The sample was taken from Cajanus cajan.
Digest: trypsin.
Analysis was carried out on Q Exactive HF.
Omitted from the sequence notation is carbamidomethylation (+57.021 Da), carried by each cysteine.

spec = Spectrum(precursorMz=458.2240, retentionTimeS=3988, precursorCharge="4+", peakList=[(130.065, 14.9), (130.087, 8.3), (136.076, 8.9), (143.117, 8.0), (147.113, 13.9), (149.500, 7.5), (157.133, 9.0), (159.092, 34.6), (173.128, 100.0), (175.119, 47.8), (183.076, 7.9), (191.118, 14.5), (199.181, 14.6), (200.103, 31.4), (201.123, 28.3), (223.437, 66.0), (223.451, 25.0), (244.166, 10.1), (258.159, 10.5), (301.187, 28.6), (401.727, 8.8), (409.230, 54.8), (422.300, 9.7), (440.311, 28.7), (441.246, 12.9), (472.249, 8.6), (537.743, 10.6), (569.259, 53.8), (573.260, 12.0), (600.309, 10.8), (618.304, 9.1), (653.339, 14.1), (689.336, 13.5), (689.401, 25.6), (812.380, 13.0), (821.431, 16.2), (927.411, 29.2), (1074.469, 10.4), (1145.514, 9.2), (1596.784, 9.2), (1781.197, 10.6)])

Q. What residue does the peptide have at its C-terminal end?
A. Arginine, R.

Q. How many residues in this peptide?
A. The peptide is 15 residues long.

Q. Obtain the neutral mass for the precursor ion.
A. 1828.867 Da, where the mass equals 4 times (m/z − 1.00728).

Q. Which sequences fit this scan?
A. SIAQWVAFDDKCPHR
How sure: 99%
Close rivals: none in contention

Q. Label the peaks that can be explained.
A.
- 159.092: immonium W
- 173.128: a2
- 175.119: y1
- 200.103: internal AQ
- 201.123: b2
- 244.166: a3
- 409.230: y3
- 537.743: y8^2+
- 569.259: y4
- 573.260: y9^2+
- 812.380: y6
- 927.411: y7
- 1074.469: y8
- 1145.514: y9

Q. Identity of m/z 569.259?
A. The signal at m/z 569.259 corresponds to y4, namely the last 4 residues (CPHR), charge 1+.